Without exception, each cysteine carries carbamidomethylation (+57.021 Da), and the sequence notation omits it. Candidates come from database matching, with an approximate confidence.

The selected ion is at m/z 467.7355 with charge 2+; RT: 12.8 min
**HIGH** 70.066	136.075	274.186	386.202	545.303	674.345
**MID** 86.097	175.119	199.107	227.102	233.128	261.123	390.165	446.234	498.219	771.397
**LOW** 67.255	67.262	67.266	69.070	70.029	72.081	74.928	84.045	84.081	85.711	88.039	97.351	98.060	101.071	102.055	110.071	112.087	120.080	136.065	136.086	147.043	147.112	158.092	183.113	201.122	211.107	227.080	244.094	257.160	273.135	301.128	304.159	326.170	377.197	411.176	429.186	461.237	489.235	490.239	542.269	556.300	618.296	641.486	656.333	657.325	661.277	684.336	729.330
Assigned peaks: [(175.119, "y1+"), (274.186, "y2+"), (446.234, "y4+"), (545.303, "y5+"), (674.345, "y6+"), (771.397, "y7+"), (386.202, "y7++"), (261.123, "b2+"), (390.165, "b3+"), (489.235, "b4+"), (661.277, "b6+"), (158.092, "y1-NH3+"), (257.160, "y2-NH3+"), (656.333, "y6-H2O+"), (377.197, "y7-H2O++"), (233.128, "a2+"), (461.237, "a4+"), (199.107, "internal PE-CO"), (227.102, "internal PE"), (326.170, "internal PEV"), (498.219, "internal PEVGD"), (70.066, "immonium P"), (72.081, "immonium V"), (84.045, "immonium E-H2O"), (88.039, "immonium D"), (102.055, "immonium E"), (112.087, "immonium R-NH3"), (136.075, "immonium Y")]
Candidates:
  YPEVGDVR: 0.99
PTMs: none; Chemical formula: C41H63N11O14; Bonds covered: 6 of 7; Species: Canis lupus; Precursor neutral mass: 933.456 Da; Order not fixed by the main ion series: G5-D6

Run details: Biological source: Canis lupus lupus. Sample conditions: material: periodontal ligament stem cells. Digestion was done with trypsin. Tandem mass spectra were obtained on Q Exactive.